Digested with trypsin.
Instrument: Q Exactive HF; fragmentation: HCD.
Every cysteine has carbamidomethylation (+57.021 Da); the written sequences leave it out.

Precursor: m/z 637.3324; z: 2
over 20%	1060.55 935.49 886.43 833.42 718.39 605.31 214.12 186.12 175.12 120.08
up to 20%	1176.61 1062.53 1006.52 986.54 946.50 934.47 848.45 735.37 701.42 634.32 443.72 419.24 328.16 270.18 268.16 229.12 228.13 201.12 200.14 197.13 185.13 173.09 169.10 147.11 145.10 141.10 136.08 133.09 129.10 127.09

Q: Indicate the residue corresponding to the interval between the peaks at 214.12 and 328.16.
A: The residue mass of asparagine (N) is 114.04, which matches the gap of 114.04.

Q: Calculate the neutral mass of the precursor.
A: 1272.650 Da [(m/z − 1.00728) × 2].

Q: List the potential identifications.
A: NVNLDIGEMLR
Confidence: 0.99

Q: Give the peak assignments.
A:
175.12: y1
186.12: a2
200.14: internal NL-CO
201.12: internal LD-CO
214.12: b2
228.13: internal NL
229.12: internal LD
328.16: b3
419.24: y3
605.31: y5
718.39: y6
833.42: y7
946.50: y8
1060.55: y9